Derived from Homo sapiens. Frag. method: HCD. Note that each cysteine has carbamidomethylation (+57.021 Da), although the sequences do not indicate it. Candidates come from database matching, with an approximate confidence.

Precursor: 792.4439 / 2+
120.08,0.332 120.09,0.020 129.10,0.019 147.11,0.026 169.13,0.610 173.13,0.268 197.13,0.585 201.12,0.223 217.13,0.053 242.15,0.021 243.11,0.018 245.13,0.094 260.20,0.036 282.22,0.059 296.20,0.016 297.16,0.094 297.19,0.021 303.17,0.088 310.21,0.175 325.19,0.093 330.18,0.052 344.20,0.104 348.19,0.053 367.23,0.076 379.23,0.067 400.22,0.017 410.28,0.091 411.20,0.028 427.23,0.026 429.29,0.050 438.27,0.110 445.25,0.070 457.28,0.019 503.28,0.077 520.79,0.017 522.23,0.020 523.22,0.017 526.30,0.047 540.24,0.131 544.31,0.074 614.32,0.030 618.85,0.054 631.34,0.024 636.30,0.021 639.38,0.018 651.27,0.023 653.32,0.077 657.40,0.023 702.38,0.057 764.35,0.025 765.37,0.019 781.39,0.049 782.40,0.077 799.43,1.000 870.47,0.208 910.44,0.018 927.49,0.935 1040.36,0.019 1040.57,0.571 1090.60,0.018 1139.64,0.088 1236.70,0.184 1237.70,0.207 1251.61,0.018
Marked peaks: 147.11 [y1 +K]; 260.20 [y2 +I]; 503.28 [y4 +NE]; 631.34 [y5 +Q]; 702.38 [y6 +A]; 799.43 [y7 +P]; 400.22 [y7 2+]; 870.47 [y8 +A]; 927.49 [y9 +G]; 1040.57 [y10 +I]; 520.79 [y10 2+]; 1139.64 [y11 +V]; 1236.70 [y12 +P]; 618.85 [y12 2+]; 201.12 [b2 +SL]; 348.19 [b3 +F]; 445.25 [b4 +P]; 544.31 [b5 +V]; 657.40 [b6 +I]; 129.10 [y1-H2O]; 614.32 [y5-NH3]; 782.40 [y7-NH3]; 330.18 [b3-H2O]; 427.23 [b4-H2O]; 526.30 [b5-H2O]; 639.38 [b6-H2O]; 173.13 [a2]; 169.13 [PV-CO internal]; 197.13 [PV internal]; 217.13 [FP-CO internal]; 242.15 [IGA internal]; 243.11 [QN internal]; 245.13 [FP internal]; 297.16 [PAQ internal]; 310.21 [PVI internal]; 344.20 [FPV internal]; 367.23 [PVIG internal]; 411.20 [PAQN internal]; 438.27 [PVIGA internal]; 457.28 [LFPV internal]; 540.24 [PAQNE internal]; 653.32 [PAQNEI internal]; 120.08 [Imm-F]; 1237.70 [y12 iso1]
Assignment: SLFPVIGAPAQNEIK
P(correct): 99%
Elemental formula: C73H118N18O21 | Matched intensity: 90% | From protein: Interleukin-1 receptor-like 1 (IL1RL1, Q01638) | Position in protein: 209-223 | Protein's organism: Homo sapiens